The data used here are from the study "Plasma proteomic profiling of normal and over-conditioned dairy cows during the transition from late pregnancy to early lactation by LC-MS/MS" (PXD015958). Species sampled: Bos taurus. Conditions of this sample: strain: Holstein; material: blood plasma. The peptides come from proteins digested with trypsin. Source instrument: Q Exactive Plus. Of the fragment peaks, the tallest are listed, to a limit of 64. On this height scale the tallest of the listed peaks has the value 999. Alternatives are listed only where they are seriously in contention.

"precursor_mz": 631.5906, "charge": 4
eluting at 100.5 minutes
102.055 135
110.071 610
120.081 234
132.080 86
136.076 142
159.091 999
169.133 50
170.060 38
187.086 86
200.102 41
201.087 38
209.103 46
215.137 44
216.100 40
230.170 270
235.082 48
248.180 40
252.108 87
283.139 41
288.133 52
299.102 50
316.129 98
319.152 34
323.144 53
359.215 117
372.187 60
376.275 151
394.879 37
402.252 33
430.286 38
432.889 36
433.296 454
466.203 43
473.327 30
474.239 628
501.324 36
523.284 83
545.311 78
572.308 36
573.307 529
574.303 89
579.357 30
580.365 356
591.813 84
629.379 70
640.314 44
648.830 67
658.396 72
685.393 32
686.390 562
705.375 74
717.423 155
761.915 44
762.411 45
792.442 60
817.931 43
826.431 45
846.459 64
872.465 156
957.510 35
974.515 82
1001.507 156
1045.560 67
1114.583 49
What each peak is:
y1 376.28
y2 433.30
y3 580.37
y4 717.42
y5 846.46
y6 974.52
y7 1045.56
y7²⁺ 523.28
y8²⁺ 591.81
y8³⁺ 394.88
y9²⁺ 648.83
y9³⁺ 432.89
y10²⁺ 705.38
y11²⁺ 761.92
y12²⁺ 826.43
b1 359.22
b2 474.24
b3 573.31
b4 686.39
b5 872.47
b6 1001.51
b7 1114.58
y6-NH3 957.51
y9-NH3²⁺ 640.31
y12-NH3²⁺ 817.93
a3 545.31
a4 658.40
internal AQ 200.10
internal HA 209.10
internal NH 252.11
internal WE-CO 288.13
internal WE 316.13
internal NHA 323.14
internal HAQE 466.20
imm. E 102.06
imm. H 110.07
imm. F 120.08
imm. W 159.09
tag ion 230.17
y11²⁺ M+1 762.41
Best hit: [TMT6plex]-EDVIWELLNHAQEHFGK[TMT6plex]
Est. probability: 99%
PTMs: a TMT 6/10/11-plex tag on the N-terminus and a TMT 6/10/11-plex tag on K17 | Chemical formula: C110[13C]8H177N27[15N]2O32 | Monoisotopic mass: 2522.3324 Da | Precursor mass error: +0.4 ppm | Backbone bonds with an ion: 16 of 16 | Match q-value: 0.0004 | Protein's organism: Bos taurus | Observed mass: 2522.333 Da